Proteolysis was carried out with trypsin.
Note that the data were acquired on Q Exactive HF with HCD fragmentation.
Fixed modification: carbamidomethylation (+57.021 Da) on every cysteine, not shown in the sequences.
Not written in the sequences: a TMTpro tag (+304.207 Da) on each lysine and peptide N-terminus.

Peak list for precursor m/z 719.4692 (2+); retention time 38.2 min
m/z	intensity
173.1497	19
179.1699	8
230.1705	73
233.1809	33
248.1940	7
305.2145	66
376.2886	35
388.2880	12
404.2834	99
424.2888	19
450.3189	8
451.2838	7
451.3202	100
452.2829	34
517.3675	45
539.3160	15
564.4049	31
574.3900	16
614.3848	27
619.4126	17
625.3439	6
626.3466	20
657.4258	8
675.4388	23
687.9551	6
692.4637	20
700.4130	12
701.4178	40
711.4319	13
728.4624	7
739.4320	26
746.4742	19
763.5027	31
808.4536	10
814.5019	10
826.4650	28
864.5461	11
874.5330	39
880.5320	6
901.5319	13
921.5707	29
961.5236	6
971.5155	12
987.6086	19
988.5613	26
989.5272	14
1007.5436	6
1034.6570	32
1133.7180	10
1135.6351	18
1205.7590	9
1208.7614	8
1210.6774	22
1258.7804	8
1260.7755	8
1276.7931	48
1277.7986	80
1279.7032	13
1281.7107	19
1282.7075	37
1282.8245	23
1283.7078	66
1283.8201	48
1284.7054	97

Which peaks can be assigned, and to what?
305.21  intact tag
376.29  a1
404.28  b1
451.32  y1
452.28  y6-H2O(2+)
517.37  b2
564.40  y2
574.39  b3
657.43  b4-H2O
675.44  b4
692.46  y3
728.46  b5-H2O
746.47  b5
763.50  y4
864.55  y5
874.53  b6
921.57  y6
987.61  b7
1034.66  y7

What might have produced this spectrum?
1) VLGTAQLK, secure

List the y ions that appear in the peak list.
y1, y2, y3, y4, y5, y6 and y7.